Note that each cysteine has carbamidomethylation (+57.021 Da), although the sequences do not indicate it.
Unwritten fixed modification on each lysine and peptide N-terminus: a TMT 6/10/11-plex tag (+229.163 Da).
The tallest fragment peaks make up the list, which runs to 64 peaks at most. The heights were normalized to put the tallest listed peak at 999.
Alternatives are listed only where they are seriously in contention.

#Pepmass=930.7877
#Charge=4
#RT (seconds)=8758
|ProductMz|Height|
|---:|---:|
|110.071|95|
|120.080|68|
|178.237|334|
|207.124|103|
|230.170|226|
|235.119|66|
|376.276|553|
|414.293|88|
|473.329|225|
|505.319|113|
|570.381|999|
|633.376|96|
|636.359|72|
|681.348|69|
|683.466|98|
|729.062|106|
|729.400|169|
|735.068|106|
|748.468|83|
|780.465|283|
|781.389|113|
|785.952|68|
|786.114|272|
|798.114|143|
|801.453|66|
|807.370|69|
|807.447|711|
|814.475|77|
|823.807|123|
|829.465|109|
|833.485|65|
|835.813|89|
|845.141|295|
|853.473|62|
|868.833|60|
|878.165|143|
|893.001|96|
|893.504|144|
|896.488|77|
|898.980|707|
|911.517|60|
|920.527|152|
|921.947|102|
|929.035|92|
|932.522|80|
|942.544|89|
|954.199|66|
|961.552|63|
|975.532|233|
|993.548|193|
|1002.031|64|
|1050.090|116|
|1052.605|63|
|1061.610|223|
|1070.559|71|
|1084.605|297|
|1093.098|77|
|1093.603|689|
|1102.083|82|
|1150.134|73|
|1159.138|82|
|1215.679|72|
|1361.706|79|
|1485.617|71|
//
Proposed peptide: AVDQSVLLM(ox)KPEAELSPHLVYELLPPK (confidence 99%)
Elemental formula: C163[13C]12H286N35[15N]3O47S
Calculated mass: 3719.1192 Da
Matched intensity: 55%
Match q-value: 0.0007
Interpreted peaks: 376.28 = y1, 473.33 = y2, 570.38 = y3, 683.47 = y4, 829.47 = b6, 942.54 = b7, 780.47 = b10 2+, 929.04 = b13 2+, 993.55 = b14 2+, 1050.09 = b15 2+, 1093.60 = b16 2+, 807.45 = b18 3+, 845.14 = b19 3+, 878.17 = b20 3+, 932.52 = b21 3+, 975.53 = b22 3+, 920.53 = b13-NH3 2+, 1084.61 = b16-H2O 2+, 207.12 = PH-CO internal, 235.12 = PH internal, 110.07 = imm. H, 230.17 = intact tag

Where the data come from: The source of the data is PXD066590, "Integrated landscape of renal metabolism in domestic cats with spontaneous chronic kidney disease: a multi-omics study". Species sampled: Felis catus. Conditions of this sample: material: kidney medulla. Protein cleavage by trypsin. Data acquired on Orbitrap Fusion Lumos.